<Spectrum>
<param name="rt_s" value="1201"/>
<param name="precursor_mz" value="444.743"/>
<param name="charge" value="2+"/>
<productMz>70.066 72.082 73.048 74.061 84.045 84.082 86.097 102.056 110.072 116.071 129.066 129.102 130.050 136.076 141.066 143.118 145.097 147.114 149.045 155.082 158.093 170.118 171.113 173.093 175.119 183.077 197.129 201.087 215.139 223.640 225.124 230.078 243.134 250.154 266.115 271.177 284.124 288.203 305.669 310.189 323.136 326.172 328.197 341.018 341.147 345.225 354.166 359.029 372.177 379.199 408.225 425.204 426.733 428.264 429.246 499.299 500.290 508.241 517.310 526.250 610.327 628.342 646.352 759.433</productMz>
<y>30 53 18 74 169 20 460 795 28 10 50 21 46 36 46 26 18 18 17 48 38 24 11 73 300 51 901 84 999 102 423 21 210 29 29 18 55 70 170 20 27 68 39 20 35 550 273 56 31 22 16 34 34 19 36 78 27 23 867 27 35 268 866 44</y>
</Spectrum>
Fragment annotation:
y1: 175.119
y2: 288.203
y3: 345.225
y4++: 223.640
y5: 517.310
y6: 646.352
y7: 759.433
b2: 243.134
b3: 372.177
y1-NH3: 158.093
y2-NH3: 271.177
y3-NH3: 328.197
y4-H2O: 428.264
y4-NH3: 429.246
y5-H2O: 499.299
y5-H2O++: 250.154
y6-H2O: 628.342
b2-H2O: 225.124
b3-H2O: 354.166
b4-H2O: 425.204
b5-H2O: 526.250
a1: 102.056
a2: 215.139
int. GI-CO: 143.118
int. AT-CO: 145.097
int. AT-H2O: 155.082
int. GI: 171.113
int. AT: 173.093
int. EA-H2O: 183.077
int. EA: 201.087
Imm-T: 74.061
Imm-E-H2O: 84.045
Imm-L/I: 86.097
Putative IDs:
1) ELEATGIR 0.99
Modified residues: none | Elemental formula: C37H65N11O14 | Monoisotopic mass: 887.4712 Da | Bonds covered: 7 of 7 | From protein: Ribosomal RNA large subunit methyltransferase J (rlmJ, A0A6L9JST6) | Position in protein: 210-217 | Measured neutral mass: 887.471 Da

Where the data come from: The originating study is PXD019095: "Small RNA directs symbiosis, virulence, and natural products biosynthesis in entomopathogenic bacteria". Sample from Photorhabdus laumondii. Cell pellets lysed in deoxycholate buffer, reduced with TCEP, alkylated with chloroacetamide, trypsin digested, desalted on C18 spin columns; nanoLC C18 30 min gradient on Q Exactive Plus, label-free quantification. Protease for the digest: trypsin.